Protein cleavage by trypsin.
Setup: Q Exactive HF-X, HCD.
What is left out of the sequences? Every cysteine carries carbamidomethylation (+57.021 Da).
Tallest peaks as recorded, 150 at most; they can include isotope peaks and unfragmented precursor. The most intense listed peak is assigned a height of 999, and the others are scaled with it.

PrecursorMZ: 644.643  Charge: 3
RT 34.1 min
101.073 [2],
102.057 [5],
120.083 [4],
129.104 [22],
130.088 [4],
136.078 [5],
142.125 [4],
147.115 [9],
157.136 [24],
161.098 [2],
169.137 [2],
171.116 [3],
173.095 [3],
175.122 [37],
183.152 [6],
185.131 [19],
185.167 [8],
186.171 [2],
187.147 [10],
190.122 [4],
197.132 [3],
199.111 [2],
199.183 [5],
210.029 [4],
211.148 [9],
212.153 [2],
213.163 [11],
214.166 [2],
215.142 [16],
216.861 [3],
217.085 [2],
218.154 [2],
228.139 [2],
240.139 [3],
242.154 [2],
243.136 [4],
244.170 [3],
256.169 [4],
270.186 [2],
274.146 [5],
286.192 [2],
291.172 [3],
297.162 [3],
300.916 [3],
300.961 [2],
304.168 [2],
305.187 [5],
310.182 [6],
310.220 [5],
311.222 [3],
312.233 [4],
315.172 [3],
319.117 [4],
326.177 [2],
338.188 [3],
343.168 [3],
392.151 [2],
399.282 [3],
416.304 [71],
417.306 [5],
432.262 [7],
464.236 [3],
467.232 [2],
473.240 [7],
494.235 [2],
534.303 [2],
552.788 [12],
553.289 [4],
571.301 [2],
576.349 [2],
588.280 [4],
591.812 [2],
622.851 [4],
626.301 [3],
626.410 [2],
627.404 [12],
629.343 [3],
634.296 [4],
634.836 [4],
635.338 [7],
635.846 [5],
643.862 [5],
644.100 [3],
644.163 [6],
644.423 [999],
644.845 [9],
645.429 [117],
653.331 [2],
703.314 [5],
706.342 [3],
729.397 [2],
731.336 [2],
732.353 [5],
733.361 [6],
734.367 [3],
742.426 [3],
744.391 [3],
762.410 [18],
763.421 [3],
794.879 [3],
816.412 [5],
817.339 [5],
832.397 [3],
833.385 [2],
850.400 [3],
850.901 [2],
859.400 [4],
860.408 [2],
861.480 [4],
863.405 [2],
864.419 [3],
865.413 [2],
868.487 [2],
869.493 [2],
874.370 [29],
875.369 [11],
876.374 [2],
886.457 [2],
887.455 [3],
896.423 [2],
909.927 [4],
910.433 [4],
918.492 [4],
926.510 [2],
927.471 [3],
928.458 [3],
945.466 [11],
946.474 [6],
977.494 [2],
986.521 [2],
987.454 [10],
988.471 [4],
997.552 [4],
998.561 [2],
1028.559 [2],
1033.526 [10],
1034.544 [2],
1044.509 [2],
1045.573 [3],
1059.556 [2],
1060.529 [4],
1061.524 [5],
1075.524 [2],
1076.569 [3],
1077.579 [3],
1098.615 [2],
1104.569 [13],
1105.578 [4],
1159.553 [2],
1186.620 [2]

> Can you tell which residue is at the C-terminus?
K, lysine.

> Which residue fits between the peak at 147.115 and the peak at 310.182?
The distance between the peaks is 163.067, which fits the residue mass of tyrosine (Y), 163.063.

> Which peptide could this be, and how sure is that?
LTEKEQSEIGNDDYYK (0.99)

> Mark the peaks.
y1 147.115 | y2 310.182 | y3 473.240 | y4 588.280 | y6 817.339 | y7 874.370 | y8 987.454 | y8^2+ 494.235 | y13^2+ 794.879 | y14^2+ 859.400 | y15^2+ 909.927 | b2 215.142 | b7 816.412 | b8 945.466 | y1-H2O 129.104 | y1-NH3 130.088 | b2-H2O 197.132 | b3-H2O 326.177 | b8-H2O^2+ 464.236 | a2 187.147 | imm. Q 101.073 | imm. E 102.057 | imm. Y 136.078 | y7 isotope 875.369 | y7 2nd isotope 876.374 | y15^2+ isotope 910.433 | b8 isotope 946.474

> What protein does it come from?
Transpeptidase (Penicillin-binding protein 2A) (pbpA, A0A2X0QD62, Brochothrix thermosphacta), residues 139 to 154 (shared; other genes: 1).

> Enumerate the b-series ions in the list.
b2, b7 and b8.

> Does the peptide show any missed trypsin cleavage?
Yes, 1: after K4.

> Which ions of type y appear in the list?
y1, y2, y3, y4, y6, y7, y8, y13, y14 and y15.